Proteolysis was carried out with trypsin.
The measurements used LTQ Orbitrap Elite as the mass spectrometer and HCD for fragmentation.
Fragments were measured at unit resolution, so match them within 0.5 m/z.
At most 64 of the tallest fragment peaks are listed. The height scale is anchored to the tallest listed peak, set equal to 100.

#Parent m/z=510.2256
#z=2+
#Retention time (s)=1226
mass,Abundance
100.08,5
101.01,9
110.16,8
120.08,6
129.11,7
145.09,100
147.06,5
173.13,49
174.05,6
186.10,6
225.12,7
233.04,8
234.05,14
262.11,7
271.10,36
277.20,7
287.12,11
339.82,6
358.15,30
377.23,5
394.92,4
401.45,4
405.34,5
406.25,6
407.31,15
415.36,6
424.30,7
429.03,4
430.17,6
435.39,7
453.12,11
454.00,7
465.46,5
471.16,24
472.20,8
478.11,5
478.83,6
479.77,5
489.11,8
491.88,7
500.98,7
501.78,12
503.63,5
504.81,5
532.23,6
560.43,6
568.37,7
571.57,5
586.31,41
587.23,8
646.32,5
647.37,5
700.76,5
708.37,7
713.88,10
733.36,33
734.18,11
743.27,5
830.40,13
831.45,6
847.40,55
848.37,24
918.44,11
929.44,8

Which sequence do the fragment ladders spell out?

The 2+ precursor ion, m/z 510.2256, has neutral mass 1018.437 Da.

Start at 19.018 (water plus a proton) and follow the y series from the C-terminus:
y2 271.10: +252.08 = tentatively D + H, order unknown
y3 358.15: +87.05 = S
y4 471.16: +113.01 = L/I
y5 586.31: +115.15 = D
y6 733.36: +147.05 = F
y7 847.40: +114.04 = N
y8 918.44: +71.04 = A
Taking the last y ion from MH+ leaves 101.00 = T

b ladder from the N-terminus, baseline proton = 1.007:
b2 173.13: +172.12 = tentatively A + T, or D + G, order unknown
b3 287.12: +113.99 = N

These singly charged ions give only part of the sequence: TANFDLS[252.08 Da]. L = Leu or Ile.

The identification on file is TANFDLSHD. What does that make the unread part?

- HD: calculated 252.086, observed 252.08
Total: 1018.436 Da calculated, 1018.437 Da from the precursor.

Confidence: firm, 99%
Peak annotations: 145.09 a2; 847.40 y7; 173.13 b2; 586.31 y5; 271.10 y2; 733.36 y6; 358.15 y3; 471.16 y4; 848.37 y7 iso1; 830.40 y7-17; 287.12 b3; 734.18 y6 iso1; 918.44 y8; 472.20 y4 iso1; 587.23 y5 iso1; 110.16 imm. H; 424.30 y7^2; 120.08 imm. F; 831.45 y7-17 iso1; 532.23 b5-17; 406.25 a4